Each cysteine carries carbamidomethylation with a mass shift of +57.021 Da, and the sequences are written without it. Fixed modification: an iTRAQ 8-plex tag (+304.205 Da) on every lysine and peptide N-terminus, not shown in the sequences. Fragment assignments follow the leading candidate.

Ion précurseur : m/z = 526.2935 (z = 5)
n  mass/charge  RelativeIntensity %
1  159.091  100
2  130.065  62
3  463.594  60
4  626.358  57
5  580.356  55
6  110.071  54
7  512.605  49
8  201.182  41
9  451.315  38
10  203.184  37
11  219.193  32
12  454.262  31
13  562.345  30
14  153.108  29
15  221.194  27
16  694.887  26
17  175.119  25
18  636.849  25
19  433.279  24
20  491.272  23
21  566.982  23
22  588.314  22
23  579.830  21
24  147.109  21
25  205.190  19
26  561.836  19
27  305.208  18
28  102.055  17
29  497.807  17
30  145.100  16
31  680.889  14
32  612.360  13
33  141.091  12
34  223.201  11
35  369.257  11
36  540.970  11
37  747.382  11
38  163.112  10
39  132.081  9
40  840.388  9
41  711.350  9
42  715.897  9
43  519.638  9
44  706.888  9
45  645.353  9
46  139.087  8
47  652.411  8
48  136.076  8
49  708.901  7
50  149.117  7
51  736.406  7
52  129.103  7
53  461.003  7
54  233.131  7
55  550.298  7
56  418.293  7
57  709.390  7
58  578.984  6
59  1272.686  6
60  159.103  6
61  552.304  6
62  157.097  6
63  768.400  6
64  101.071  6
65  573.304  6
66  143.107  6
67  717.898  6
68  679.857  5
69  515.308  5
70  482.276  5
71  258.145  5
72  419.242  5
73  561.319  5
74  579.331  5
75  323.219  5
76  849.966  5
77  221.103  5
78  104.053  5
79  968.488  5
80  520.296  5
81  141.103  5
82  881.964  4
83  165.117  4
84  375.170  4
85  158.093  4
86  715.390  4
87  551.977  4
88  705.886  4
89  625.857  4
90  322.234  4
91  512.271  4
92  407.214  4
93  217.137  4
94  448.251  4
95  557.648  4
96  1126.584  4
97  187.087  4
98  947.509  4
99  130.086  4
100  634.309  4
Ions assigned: 451.315 y1, 580.356 y2, 497.807 b3²⁺, 561.836 b4²⁺, 626.358 b5²⁺, 694.887 b6²⁺, 463.594 b6³⁺, 768.400 b7²⁺, 512.605 b7³⁺, 550.298 b8³⁺, 881.964 b9²⁺, 588.314 b9³⁺, 562.345 y2-H2O, 679.857 y8-H2O²⁺, 375.170 int. M[Oxidation]IN, 101.071 Imm-Q, 102.055 Imm-E, 104.053 Imm-M, 110.071 Imm-H, 159.091 Imm-W, 305.208 intact tag
Best hit: QKEQEHM[Oxidation]INWVEK - 99%
Modifications: oxidation on M7; Formula: C95[13C]21H187N30[15N]3O33S; Calculated monoisotopic mass: 2626.4305 Da; Error: +0.2 ppm; Matched intensity: 41%; Bond coverage: 9 of 12; Taxon: Capra hircus

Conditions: The origin of the sample is Capra hircus. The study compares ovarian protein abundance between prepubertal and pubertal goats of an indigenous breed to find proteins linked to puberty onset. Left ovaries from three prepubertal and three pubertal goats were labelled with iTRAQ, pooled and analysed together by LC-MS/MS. Experimental condition: strain: Anhui white goat; material: ovary; itraq mix: prepubertal and pubertal ovaries. Proteins were digested with trypsin. What were the spectra measured on? Q Exactive HF.